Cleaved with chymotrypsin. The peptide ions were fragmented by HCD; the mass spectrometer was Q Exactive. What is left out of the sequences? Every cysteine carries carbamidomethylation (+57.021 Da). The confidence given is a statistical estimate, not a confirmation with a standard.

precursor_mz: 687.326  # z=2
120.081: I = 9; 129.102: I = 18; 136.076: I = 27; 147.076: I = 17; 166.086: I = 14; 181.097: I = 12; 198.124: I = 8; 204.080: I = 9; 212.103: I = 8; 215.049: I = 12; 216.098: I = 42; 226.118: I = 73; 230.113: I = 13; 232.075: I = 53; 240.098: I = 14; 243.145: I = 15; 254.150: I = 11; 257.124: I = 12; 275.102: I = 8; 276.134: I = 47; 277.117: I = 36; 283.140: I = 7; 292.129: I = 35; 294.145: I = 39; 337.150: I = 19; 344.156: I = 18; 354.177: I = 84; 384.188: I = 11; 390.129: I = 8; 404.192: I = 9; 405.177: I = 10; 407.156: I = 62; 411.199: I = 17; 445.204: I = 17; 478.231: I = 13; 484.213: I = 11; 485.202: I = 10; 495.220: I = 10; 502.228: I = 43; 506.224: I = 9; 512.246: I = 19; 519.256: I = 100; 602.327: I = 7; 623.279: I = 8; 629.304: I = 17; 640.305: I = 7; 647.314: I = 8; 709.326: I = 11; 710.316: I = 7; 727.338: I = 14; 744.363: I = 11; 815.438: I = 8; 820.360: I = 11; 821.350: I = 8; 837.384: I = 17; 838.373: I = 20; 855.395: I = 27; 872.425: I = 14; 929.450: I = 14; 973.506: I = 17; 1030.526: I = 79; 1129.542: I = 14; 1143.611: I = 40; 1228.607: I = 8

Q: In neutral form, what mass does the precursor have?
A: The neutral mass is 1372.637 Da, from (m/z − 1.00728) × 2.

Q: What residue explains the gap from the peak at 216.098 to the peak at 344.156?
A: The observed gap, 128.058, agrees with the residue mass of glutamine (Q), 128.059.

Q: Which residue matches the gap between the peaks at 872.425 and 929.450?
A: The spacing of 57.025 matches glycine (G), whose residue mass is 57.021.

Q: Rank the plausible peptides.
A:
#1 SQQTGPQQPQQF, high

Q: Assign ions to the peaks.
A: 166.086 is y1; 294.145 is y2; 519.256 is y4; 647.314 is y5; 872.425 is y7; 929.450 is y8; 216.098 is b2; 344.156 is b3; 445.204 is b4; 502.228 is b5; 727.338 is b7; 855.395 is b8; 276.134 is y2-H2O; 277.117 is y2-NH3; 404.192 is y3-H2O; 405.177 is y3-NH3; 484.213 is b5-H2O; 485.202 is b5-NH3; 709.326 is b7-H2O; 710.316 is b7-NH3; 837.384 is b8-H2O; 838.373 is b8-NH3; 283.140 is internal GPQ; 354.177 is internal PQQ; 384.188 is internal QTGP; 411.199 is internal GPQQ; 120.081 is immonium F